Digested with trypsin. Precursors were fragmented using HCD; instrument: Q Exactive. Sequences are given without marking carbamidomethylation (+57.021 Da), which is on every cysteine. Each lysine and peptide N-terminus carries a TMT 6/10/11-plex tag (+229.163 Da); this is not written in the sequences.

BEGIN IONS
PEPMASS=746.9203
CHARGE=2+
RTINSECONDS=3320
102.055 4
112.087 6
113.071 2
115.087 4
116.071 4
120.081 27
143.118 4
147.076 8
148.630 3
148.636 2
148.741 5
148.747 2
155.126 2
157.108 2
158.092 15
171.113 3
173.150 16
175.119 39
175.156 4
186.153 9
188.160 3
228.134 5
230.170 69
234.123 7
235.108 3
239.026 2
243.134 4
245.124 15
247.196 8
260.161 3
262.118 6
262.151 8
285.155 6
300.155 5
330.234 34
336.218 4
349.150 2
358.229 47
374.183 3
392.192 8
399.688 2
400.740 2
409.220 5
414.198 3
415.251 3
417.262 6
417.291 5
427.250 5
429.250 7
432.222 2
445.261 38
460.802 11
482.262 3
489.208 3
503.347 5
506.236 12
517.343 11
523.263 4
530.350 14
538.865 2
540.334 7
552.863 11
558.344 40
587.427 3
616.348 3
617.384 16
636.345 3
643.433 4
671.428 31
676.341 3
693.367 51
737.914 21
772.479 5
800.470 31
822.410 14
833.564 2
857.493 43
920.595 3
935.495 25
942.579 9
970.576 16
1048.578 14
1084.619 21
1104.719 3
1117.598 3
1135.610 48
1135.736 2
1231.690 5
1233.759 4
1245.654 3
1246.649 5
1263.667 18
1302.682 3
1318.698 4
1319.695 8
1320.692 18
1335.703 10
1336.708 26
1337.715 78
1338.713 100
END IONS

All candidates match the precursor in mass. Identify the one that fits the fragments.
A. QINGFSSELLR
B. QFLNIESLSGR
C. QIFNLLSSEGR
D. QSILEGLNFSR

QSILEGLNFSR, option D.

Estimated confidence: 0.99
Assignments:
230.170	intact tag
693.367	y6
1135.610	y10
358.229	b1
857.493	b6
558.344	b3
175.119	y1
445.261	b2
330.234	a1
800.470	b5
671.428	b4
120.081	immonium F
935.495	y8
1084.619	b8
737.914	parent-H2O(2+)
970.576	b7
158.092	y1-NH3
245.124	y2-NH3
822.410	y7
530.350	a3
1048.578	y9
506.236	y4-NH3
942.579	a7
262.151	y2
392.192	y3-NH3
540.334	b3-H2O
234.123	internal-NF-CO
112.087	immonium R-NH3
285.155	internal-GLN
262.118	internal-NF
417.262	a2
300.155	internal-LEG
409.220	y3
772.479	a5
1231.690	b9
228.134	internal-LN
427.250	b2-H2O
243.134	internal-LE
102.055	immonium E
523.263	y4
143.118	internal-GL-CO
643.433	a4
1117.598	y10-H2O
676.341	y6-NH3
235.108	internal-FS
636.345	y5
171.113	internal-GL
414.198	internal-EGLN
349.150	internal-NFS
432.222	internal-GLNF
157.108	y1-H2O
Further peaks fit a co-eluting peptide: KFVSLAELQ (2+), giving y1 147.076, y2 260.161, b3 833.564, b4 920.595, b6 1104.719, b7 1233.759